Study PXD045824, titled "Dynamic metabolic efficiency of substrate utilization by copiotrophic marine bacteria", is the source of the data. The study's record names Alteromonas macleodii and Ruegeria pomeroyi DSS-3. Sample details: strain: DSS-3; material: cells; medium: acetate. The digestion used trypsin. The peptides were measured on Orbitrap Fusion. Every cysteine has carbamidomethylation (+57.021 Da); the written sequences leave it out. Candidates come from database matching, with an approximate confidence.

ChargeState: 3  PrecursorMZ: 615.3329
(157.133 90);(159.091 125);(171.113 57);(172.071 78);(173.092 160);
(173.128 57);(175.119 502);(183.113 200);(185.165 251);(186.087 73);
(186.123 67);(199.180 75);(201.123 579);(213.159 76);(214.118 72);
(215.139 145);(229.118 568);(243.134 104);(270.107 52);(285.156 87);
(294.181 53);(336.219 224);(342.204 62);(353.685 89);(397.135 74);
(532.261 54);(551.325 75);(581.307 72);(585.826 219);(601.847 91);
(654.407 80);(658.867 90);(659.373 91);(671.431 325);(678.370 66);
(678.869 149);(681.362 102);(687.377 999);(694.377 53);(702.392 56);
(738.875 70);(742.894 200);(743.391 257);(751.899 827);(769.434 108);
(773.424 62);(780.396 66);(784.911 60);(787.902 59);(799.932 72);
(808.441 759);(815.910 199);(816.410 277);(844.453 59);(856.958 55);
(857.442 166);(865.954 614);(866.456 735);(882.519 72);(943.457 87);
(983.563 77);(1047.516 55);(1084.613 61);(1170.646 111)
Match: IDIEGNTTTLDQVIRR
Match confidence: almost certain, 99%
PTMs: none; Theoretical neutral mass: 1842.9799 Da; Explained intensity: 74%; Cleavages seen: 9 of 15; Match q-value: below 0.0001; From protein: Outer membrane protein assembly factor BamA (bamA, Q5LSU6); Taxon: Ruegeria pomeroyi; Observed mass: 1842.977 Da; Order not fixed by the main ion series: T8-D11, Q12-R15
Identified fragments:
687.377  y12++
751.899  y13++
808.441  y14++
866.456  y15++ isotope
865.954  y15++
201.123  a2
229.118  b2
175.119  y1
671.431  y5
743.391  y13-NH3++
185.165  int VI-CO
336.219  y5++
742.894  y13-H2O++
857.442  y15-NH3++
678.869  y12-NH3++
215.139  int TL
769.434  y6-NH3
243.134  int IE
659.373  y11++ isotope
601.847  y10++
658.867  y11++
654.407  y5-NH3
172.071  int GN
983.563  y8-NH3
213.159  int VI
551.325  y9++
882.519  y7-NH3
799.932  y14-NH3++
678.370  y12-H2O++
342.204  b3
1084.613  y9-NH3